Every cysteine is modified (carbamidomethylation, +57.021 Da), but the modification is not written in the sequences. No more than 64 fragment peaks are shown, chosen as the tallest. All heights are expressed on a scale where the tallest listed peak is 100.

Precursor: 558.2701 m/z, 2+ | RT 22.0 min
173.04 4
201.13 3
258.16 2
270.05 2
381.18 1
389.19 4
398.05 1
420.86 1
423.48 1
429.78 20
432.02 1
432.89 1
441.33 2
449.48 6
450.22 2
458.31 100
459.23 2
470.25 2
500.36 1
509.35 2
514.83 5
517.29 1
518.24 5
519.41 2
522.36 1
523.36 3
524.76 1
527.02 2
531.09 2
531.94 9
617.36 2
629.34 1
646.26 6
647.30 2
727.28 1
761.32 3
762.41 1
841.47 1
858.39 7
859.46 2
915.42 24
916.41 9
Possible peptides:
#1 SLGPDQENQK (0.99)
Mods: none
Chemical formula: C45H74N14O19
Explained intensity: 80%
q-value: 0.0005
Protein match: Methionine aminopeptidase (map, Q601J3)
Residues: 111-120
Taxon: Mesomycoplasma hyopneumoniae
Residues the ladder does not order: N8-K10
Peak annotations: y3 389.19 | y4 518.24 | y5 646.26 | y6 761.32 | y7 858.39 | y7^2 429.78 | y8 915.42 | y8^2 458.31 | y9^2 514.83 | b2 201.13 | b5 470.25 | a2 173.04 | y4 isotope 519.41 | y5 isotope 647.30 | y6 isotope 762.41 | y7 isotope 859.46 | y8 isotope 916.41

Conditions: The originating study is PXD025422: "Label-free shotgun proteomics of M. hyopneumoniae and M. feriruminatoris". Species in the dataset: Mesomycoplasma hyopneumoniae 232 and Mycoplasma feriruminatoris. Digestion protease: trypsin. MS instrument: LTQ Orbitrap Velos | fragmentation: CID. The fragment scans are low resolution (about ±0.5 m/z).